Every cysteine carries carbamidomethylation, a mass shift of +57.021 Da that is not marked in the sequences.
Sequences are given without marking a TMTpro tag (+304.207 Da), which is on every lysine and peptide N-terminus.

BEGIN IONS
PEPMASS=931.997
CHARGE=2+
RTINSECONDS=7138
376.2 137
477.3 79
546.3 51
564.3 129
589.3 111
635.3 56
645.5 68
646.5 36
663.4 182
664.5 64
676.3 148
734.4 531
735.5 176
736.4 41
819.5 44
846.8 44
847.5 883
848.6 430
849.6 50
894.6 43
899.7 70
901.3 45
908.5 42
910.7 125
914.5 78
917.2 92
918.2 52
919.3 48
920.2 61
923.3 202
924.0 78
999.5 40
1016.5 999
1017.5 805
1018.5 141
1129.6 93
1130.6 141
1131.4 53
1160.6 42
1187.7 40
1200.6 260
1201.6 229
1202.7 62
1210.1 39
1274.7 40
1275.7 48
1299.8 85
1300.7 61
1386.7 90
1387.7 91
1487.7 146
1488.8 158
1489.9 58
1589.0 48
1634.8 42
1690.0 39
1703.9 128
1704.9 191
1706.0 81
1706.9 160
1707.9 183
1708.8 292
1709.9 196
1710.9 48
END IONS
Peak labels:
mz,ion
376.2,b(1)
477.3,b(2)
546.3,b(3)-H2O
564.3,b(3)
589.3,y(5)
635.3,a(4)
645.5,b(4)-H2O
646.5,b(4)-H2O 13C
663.4,b(4)
664.5,b(4) 13C
676.3,y(6)
734.4,b(5)
735.5,b(5) 13C
819.5,a(6)
847.5,b(6)
848.6,b(6) 13C
901.3,y(8)-H2O
923.3,precursor-H2O 2+
999.5,y(9)-NH3
1016.5,y(9)
1017.5,y(9) 13C
1129.6,y(10)
1187.7,b(9)
1200.6,y(11)
1201.6,y(11) 13C
1274.7,b(10)
1299.8,y(12)
1300.7,y(12) 13C
1386.7,y(13)
1387.7,y(13) 13C
1487.7,y(14)
1488.8,y(14) 13C
Proposed sequence: ATSVALPGWSPSETR (secure)
Formula: C76[13C]7H132N20[15N]2O26
Monoisotopic mass: 1861.9859 Da
Share of listed intensity explained: 70%
Bonds covered: 8 of 14
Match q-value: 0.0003
Protein match: Serine/threonine-protein kinase N2 (PKN2, Q16513)
Residues: 351-365
Taxon: Homo sapiens
Observed mass: 1861.979 Da

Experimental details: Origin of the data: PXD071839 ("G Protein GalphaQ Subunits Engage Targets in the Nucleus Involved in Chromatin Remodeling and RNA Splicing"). Organism(s): Homo sapiens. Conditions of this sample: strain: HEK293A; material: cells; extract: streptavidin pulldown of biotinylated proteins; multiplexed conditions: Galphaq(Q209L)-TurboID, Galphaq(wild type)-TurboID, TurboID-CaaX control. The protease used was trypsin. Setup: Orbitrap Fusion, CID. Fragment tolerance: 0.5 m/z.